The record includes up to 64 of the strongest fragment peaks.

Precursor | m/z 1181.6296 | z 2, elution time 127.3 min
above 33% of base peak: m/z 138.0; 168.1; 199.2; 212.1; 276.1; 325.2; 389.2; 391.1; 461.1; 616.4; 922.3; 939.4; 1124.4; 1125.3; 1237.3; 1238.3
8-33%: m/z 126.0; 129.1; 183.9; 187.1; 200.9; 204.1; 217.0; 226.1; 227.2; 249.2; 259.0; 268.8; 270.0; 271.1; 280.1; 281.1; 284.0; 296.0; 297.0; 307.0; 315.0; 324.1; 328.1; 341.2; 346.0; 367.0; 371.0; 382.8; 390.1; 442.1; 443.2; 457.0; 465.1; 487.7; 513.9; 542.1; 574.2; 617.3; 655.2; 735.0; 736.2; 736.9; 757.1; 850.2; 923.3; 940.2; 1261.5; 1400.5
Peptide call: M(ox)KIPFTDIYIGGAPPEILQSR (prob. 0.90)
Elemental formula: C108H172N26O31S | Theoretical neutral mass: 2361.2403 Da | Error: +1.9 ppm | Bond coverage: 7 of 20 | Order not fixed by the main ion series: M1-K2, P4-I8, G11-A13, P14-E16, I17-R21
Fragment annotation: 259.0 -> b(2)-17, 276.1 -> b(2), 371.0 -> b(3)-18, 389.2 -> b(3), 616.4 -> y(5), 617.3 -> y(5) iso1, 939.4 -> y(8), 940.2 -> y(8) iso1, 1124.4 -> y(11), 1125.3 -> y(11) iso1, 1237.3 -> y(12), 1238.3 -> y(12) iso1, 1400.5 -> y(13)

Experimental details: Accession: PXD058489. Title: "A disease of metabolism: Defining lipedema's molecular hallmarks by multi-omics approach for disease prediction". Derived from Homo sapiens. Recorded for this sample: run type: fraction series; material: subcutaneous adipose tissue; fraction: gel slice 1. The protein sample was treated with trypsin for digestion. MS instrument: Orbitrap Fusion Lumos. Expect fragment mass errors of up to 0.5 m/z.